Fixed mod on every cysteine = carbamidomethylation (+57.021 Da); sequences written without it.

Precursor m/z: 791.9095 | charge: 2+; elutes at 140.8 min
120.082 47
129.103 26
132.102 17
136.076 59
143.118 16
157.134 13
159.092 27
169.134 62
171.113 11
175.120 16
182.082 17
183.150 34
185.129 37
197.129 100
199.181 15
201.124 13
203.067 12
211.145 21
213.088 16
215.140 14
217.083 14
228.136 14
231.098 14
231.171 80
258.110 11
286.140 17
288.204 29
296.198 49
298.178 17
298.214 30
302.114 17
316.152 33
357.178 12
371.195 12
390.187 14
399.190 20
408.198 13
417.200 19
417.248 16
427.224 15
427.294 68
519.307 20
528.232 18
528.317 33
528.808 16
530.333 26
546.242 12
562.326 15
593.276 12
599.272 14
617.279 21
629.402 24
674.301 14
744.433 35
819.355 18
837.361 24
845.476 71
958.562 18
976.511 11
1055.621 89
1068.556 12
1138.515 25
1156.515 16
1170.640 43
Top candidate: SDLTEAGYFATPVVL
Estimated probability: 0.99
Modifications: none; Chemical formula: C73H111N15O24; Calculated monoisotopic mass: 1581.7926 Da; Precursor error: +7.5 ppm; Share of listed intensity explained: 35%; Bonds covered: 10 of 14; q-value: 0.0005; Protein: Malate dehydrogenase (NEMVEDRAFT_v1g248519, A7T1J0); Observed mass: 1581.804 Da; Peptide ends: one end was not made by the enzyme; Residues whose order the peaks leave open: S1-D2, F9-T11, P12-V13
Annotated peaks:
Imm-F: 120.082
y1+: 132.102
Imm-Y: 136.076
b2+: 203.067
y2+: 231.171
int EAG: 258.110
int PVV: 296.198
int TPV: 298.178
b3+: 316.152
b4-H2O+: 399.190
b4+: 417.200
y4+: 427.294
b5-H2O+: 528.232
b5+: 546.242
b6-H2O+: 599.272
b6+: 617.279
b7+: 674.301
b8-H2O+: 819.355
b8+: 837.361
b11-H2O+: 1138.515
b11+: 1156.515

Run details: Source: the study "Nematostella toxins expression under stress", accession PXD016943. The sample was prepared from Nematostella vectensis. Protein digestion was performed with trypsin. Instrument: Q Exactive, HCD.